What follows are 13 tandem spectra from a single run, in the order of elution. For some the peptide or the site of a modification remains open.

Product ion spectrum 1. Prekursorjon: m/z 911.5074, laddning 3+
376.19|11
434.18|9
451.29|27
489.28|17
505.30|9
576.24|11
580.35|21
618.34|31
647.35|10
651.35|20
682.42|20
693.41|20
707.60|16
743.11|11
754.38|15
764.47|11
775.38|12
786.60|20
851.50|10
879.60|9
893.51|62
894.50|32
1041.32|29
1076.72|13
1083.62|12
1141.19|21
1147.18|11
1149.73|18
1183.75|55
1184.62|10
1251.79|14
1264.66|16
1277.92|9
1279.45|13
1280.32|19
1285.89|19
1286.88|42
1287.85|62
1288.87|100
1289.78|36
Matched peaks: b1 (434.18) | y1 (451.29) | b2 (505.30) | b3 (576.24) | y2 (580.35) | b4 (647.35) | y3 (651.35) | y7++ (707.60) | y8++ (743.11) | b5 (775.38) | y9++ (786.60) | b14++ (1041.32) | b15++ (1076.72) | y4 (1083.62) | b16++ (1141.19) | y16++ (1149.73)
Putative peptide: [TMTpro]-EAAAQQQESATTQK[TMTpro]AEK[TMTpro] picked at isotope +1 99%
Modifications: a TMTpro tag on the N-terminus, a TMTpro tag on K14 and a TMTpro tag on K17
Elemental formula: C97[13C]21H198N26[15N]6O40
From protein: Rhodopsin (RHO, P08100)
Order taken from the database: Q6-E8, T11-Q13

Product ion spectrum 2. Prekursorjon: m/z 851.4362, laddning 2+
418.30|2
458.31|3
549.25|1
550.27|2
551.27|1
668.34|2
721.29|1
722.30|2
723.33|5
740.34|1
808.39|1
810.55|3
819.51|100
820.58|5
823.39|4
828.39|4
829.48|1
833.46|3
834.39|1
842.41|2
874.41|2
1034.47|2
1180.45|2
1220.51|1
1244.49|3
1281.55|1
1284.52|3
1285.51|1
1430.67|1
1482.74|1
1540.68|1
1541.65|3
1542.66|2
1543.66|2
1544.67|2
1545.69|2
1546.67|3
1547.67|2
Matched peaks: b1 (418.30) | y4 (458.31) | b3 (668.34) | b4-H2O (810.55) | b4 (828.39) | b4 isotope (829.48) | y9 (1034.47) | b8 (1244.49) | y11 (1284.52) | y11 isotope (1285.51)
Putative peptide: [TMTpro]-LSYC[Carbamidomethyl]PGM[Oxidation]DVALR 35%; else [TMTpro]-LSYC[Carbamidomethyl]P[Oxidation]GMDVALR 35%
The fragments leave the site open.

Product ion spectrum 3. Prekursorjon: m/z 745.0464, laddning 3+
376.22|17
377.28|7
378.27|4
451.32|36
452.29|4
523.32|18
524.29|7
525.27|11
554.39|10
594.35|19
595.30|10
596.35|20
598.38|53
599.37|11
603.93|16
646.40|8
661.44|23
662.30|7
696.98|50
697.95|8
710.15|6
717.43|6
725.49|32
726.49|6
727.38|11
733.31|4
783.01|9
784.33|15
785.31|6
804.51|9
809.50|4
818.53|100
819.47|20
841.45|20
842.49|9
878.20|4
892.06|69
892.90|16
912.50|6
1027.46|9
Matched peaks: y1 (451.32) | y1 isotope (452.29) | b7++ (554.39) | y2 (598.38) | y2 isotope (599.37) | b8++ (603.93) | b9++ (661.44) | b10++ (696.98) | y10++ (717.43) | b11++ (725.49) | b12++ (783.01) | y4 (784.33) | y4 isotope (785.31) | b13-H2O++ (809.50) | b13++ (818.53) | y5 (841.45) | y5 isotope (842.49) | b14++ (892.06) | y6 (912.50) | y7 (1027.46)
Putative peptide: [TMTpro]-HDAATC[Carbamidomethyl]FVDAGN[Deamidated]AFK[TMTpro] 95%
Modifications: a TMTpro tag on the N-terminus, carbamidomethylation on C6, deamidation on N12 and a TMTpro tag on K15
Elemental formula: C86[13C]14H151N21[15N]4O30S
Error: +1.9 ppm
From protein: Alpha-soluble NSF attachment protein (NAPA, P54920)
Order taken from the database: H1-T5, C6-F7

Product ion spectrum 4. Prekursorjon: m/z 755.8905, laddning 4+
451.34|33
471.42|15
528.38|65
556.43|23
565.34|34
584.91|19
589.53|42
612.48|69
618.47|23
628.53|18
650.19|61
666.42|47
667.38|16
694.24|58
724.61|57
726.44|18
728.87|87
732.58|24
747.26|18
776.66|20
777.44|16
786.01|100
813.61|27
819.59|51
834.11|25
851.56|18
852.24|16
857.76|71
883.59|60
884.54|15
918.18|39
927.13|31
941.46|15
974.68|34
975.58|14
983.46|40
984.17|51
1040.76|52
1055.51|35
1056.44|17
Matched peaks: y1 (451.34) | y5++ (471.42) | y6++ (528.38) | b12+++ (556.43) | y2 (565.34) | y7++ (584.91) | b13+++ (589.53) | b14+++ or b8-H2O++ (618.47) | y8++ (628.53) | y3 (666.42) | y3 isotope (667.38) | b16+++ (694.24) | b17+++ (732.58) | b18+++ (786.01) | b12++ (834.11) | b20+++ (857.76) | b13++ (883.59) | b14++ (927.13) | y5 (941.46) | b15++ (983.46) | b16++ (1040.76) | y6 (1055.51) | y6 isotope (1056.44)
Putative peptide: [TMTpro]-EVHYHGEPISVNVSINN[Deamidated]C[Carbamidomethyl]TNK[TMTpro] 60%; else [TMTpro]-EVHYHGEPISVNVSIN[Deamidated]NC[Carbamidomethyl]TNK[TMTpro] 25%; else [TMTpro]-EVHYHGEPISVNVSINNC[Carbamidomethyl]TN[Deamidated]K[TMTpro] 5%
The fragments leave the site open.
From protein: Arrestin-C (ARR3, P36575)

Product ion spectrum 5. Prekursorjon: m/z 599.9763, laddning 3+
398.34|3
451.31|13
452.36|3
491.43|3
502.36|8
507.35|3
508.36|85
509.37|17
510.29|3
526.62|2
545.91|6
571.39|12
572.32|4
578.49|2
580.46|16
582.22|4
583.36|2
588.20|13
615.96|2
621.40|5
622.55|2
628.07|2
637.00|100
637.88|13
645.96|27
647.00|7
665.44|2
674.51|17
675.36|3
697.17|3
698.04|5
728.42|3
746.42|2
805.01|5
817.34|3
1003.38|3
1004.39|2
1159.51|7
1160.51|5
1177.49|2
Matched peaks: y5++ (398.34) | y1 (451.31) | y1 isotope (452.36) | b8++ (502.36) | y2 (508.36) | y2 isotope (509.37) | b9++ (545.91) | b10-H2O++ (580.46) | y3 (621.40) | y3 isotope (622.55) | b11-H2O++ (637.00) | b11++ (645.96) | b12++ (674.51) | b6 (746.42) | b7 (817.34) | b8 (1003.38) | b8 isotope (1004.39) | b10-H2O (1159.51) | b10-H2O isotope (1160.51) | b10 (1177.49)
Putative peptide: C[Carbamidomethyl]TELNQAWSSLGK[TMTpro] 98%
Modifications: carbamidomethylation on C1 and a TMTpro tag on K13
Elemental formula: C71[13C]7H125N19[15N]2O25S
Error: +1.1 ppm
From protein: Spectrin alpha chain, non-erythrocytic 1 (SPTAN1, Q13813)
Order taken from the database: C1-Q6

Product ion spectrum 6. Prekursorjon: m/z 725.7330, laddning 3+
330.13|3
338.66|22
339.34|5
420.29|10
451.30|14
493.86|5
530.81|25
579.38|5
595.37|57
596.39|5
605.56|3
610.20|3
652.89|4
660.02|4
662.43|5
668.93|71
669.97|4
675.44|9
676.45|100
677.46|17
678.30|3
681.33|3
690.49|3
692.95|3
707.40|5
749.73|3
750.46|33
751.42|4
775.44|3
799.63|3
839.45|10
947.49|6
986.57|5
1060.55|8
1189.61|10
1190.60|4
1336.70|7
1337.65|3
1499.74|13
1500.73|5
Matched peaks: no assignments
Putative peptide: unknown

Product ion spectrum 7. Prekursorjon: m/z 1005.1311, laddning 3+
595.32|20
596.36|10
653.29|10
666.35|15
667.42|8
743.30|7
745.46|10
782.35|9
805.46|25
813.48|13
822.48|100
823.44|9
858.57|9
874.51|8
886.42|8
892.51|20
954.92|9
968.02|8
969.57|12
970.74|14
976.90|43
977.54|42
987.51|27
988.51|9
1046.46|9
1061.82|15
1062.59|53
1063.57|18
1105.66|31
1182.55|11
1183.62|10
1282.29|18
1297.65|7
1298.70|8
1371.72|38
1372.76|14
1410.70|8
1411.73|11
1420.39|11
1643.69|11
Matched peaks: y4 (595.32) | y4 isotope (596.36) | y5 (666.35) | y5 isotope (667.42) | b3 (743.30) | y14++ (858.57) | b5 (969.57) | b7 (1182.55) | b8 (1297.65) | b9 (1410.70)
Putative peptide: [TMTpro]-YC[Carbamidomethyl]DLLNVDISC[Carbamidomethyl]DGC[Carbamidomethyl]DEIAPWHR picked at isotope +1 90%
Modifications: a TMTpro tag on the N-terminus, carbamidomethylation on C2, carbamidomethylation on C11 and carbamidomethylation on C14
Elemental formula: C122[13C]7H195N33[15N]2O42S3
From protein: Zinc finger ZZ-type and EF-hand domain-containing protein 1 (ZZEF1, O43149)
Order taken from the database: Y1-D3, N6-V7, S10-I17, P19-R22

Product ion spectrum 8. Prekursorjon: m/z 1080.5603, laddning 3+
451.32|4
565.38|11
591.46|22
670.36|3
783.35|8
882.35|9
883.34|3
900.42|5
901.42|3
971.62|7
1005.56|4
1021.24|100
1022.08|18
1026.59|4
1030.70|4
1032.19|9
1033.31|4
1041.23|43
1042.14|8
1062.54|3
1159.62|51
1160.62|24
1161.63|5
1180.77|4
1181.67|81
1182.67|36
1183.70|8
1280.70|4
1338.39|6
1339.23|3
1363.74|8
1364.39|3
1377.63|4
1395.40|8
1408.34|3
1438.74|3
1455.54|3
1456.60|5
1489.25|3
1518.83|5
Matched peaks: y1 (451.32) | b2 (565.38) | y7++ (591.46) | y13-H2O++ (882.35) | b17-H2O++ (1021.24) | y16-H2O++ (1032.19) | y16++ (1041.23) | b8 (1159.62) | b8 isotope (1160.62) | y7 (1181.67) | y7 isotope (1182.67) | y8 (1280.70) | y22++ (1338.39) | y9-H2O (1363.74) | b23++ (1395.40) | y10 (1438.74)
Putative peptide: [TMTpro]-FLPPDDAVPSDDDLGTVPDYNQLK[TMTpro] 90%
Modifications: a TMTpro tag on the N-terminus and a TMTpro tag on K24
Elemental formula: C133[13C]14H225N29[15N]4O48
Error: +1.8 ppm
From protein: Host cell factor 1 (HCFC1, P51610)
Order taken from the database: F1-L2, P3-V8, P9-L14, G15-T16, P18-L23

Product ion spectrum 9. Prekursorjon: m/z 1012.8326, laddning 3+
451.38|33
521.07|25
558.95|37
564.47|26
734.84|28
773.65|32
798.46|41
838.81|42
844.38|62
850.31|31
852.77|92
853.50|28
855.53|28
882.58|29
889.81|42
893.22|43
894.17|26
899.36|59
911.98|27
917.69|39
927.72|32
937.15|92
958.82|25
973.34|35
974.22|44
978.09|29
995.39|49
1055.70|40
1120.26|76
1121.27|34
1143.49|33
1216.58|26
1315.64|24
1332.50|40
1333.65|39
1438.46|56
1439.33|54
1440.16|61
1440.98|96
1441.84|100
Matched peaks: b7++ (558.95) | y6 (798.46) | b12++ (852.77) | b14++ (973.34) | y10-NH3 (1315.64) | y10 (1332.50) | y10 isotope (1333.65)
Putative peptide: [TMTpro]-ALC[Carbamidomethyl]VRPDVMELDELYEFPEYSR picked at isotope +1 60%

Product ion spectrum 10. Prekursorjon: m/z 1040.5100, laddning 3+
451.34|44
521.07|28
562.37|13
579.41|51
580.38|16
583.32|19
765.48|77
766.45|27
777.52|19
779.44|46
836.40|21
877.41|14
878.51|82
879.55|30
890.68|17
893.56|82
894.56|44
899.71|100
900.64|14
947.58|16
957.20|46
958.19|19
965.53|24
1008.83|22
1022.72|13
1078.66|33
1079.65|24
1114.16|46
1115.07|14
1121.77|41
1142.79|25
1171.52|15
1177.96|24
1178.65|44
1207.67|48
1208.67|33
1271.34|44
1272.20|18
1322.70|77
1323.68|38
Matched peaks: y1 (451.34) | y2-NH3 (562.37) | y2 (579.41) | y2 isotope (580.38) | b2 (583.32) | y3 (765.48) | y3 isotope (766.45) | y10++ (777.52) | b4 (779.44) | y4 (836.40) | b5 (878.51) | b5 isotope (879.55) | y5 (893.56) | y5 isotope (894.56) | y12++ (899.71) | b6-H2O (947.58) | y13++ (957.20) | b6 (965.53) | b7 (1078.66) | y6 (1079.65) | b16++ (1114.16) | y16++ (1121.77) | b17++ (1142.79) | y17++ (1171.52) | b18++ (1177.96) | b8 (1207.67) | b8 isotope (1208.67) | b19++ (1271.34) | b9 (1322.70) | b9 isotope (1323.68)
Putative peptide: [TMTpro]-DYPVVSIEDPFDQ[Deamidated]DDWGAWQK[TMTpro] 90%
Modifications: a TMTpro tag on the N-terminus, deamidation on Q13 and a TMTpro tag on K21
Elemental formula: C131[13C]14H205N27[15N]4O45
Error: +0.8 ppm
From protein: Alpha-enolase (ENO1, P06733)
Order taken from the database: D1-Y2, P3-V4, P10-F11, D12-D15

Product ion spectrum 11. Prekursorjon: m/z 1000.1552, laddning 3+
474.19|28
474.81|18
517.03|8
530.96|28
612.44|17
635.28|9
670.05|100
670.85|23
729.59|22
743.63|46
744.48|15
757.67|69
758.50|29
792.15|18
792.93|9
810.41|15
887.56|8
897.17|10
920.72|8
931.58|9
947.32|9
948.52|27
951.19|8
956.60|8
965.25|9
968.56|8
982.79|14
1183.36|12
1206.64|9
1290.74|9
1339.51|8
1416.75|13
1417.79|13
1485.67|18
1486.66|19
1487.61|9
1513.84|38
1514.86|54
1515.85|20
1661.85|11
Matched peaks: b5++ (474.19) | b6++ (530.96) | b7++ (612.44) | y5 (635.28) | b8++ (670.05) | b9++ (743.63) | y13++ (757.67) | b10++ (792.15) | b4 (810.41) | b12++ (897.17) | b13-H2O++ (931.58) | b5 (947.32) | y10 (1206.64) | y12 (1416.75) | y12 isotope (1417.79) | b9 (1485.67) | b9 isotope (1486.66) | y13 (1513.84) | b11-H2O (1661.85)
Putative peptide: [TMTpro]-N[Deamidated]TC[Carbamidomethyl]EHIYDFPPLSEELISEMIR 80%

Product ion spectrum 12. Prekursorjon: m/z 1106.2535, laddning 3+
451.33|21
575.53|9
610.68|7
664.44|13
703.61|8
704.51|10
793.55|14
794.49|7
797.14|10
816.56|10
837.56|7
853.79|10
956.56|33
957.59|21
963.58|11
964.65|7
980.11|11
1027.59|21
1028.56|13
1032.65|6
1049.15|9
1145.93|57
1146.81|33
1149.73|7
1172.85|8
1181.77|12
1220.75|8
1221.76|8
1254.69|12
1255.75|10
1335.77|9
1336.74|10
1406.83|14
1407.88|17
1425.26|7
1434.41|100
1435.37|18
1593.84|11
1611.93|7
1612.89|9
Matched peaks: y1 (451.33) | b8++ (575.53) | y3 (664.44) | y4 (793.55) | y4 isotope (794.49) | b13++ (797.14) | b5 (816.56) | y5 (956.56) | y5 isotope (957.59) | b6 (963.58) | b6 isotope (964.65) | y6 (1027.59) | y6 isotope (1028.56) | y16++ (1049.15) | b19++ (1145.93) | b8 (1149.73) | b9 (1220.75) | y8 (1254.69) | y8 isotope (1255.75) | b10 (1335.77) | y9-NH3 (1336.74) | b11 (1406.83) | y11-H2O (1593.84) | y11 (1611.93)
Putative peptide: [TMTpro]-VAEVLFDAADAN[Deamidated]AIEEVNLAYENVK[TMTpro] 80%

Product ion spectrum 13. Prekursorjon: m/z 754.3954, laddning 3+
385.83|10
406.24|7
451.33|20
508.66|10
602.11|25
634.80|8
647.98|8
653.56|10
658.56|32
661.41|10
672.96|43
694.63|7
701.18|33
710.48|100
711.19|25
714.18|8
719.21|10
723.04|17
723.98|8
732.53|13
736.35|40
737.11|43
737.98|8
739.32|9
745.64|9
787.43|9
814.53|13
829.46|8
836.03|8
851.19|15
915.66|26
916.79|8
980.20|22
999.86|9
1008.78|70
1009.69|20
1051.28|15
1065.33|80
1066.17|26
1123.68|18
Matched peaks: b1 (406.24) | b9++ (602.11) | b10++ (658.56) | b11-H2O++ (714.18) | b11++ (723.04) | b12++ or b5-NH3 (787.43) | b13++ (851.19) | b14++ (915.66) | b15++ (980.20) | b16++ (1008.78) | b17++ (1065.33)
Putative peptide: [TMTpro]-TPMGIVLDALEQQEEGIN 60%

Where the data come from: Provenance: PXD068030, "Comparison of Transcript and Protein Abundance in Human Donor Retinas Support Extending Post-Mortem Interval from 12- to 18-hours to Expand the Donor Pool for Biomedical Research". Species sampled: Homo sapiens. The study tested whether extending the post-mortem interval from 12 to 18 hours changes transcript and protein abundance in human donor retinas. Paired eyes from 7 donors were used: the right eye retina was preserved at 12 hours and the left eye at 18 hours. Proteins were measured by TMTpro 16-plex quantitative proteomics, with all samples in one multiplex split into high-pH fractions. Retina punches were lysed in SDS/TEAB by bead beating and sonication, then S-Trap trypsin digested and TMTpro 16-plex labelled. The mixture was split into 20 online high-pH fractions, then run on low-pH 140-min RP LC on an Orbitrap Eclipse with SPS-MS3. Sample conditions: material: retina (macular punch inferior to fovea); mixed in multiplex: post-mortem interval 12 h and 18 h, 7 donors; fraction: high pH fraction 23% acetonitrile. Digestion: trypsin. The peptide ions were fragmented by CID; the mass spectrometer was Orbitrap Eclipse. Fragment tolerance: 0.5 m/z.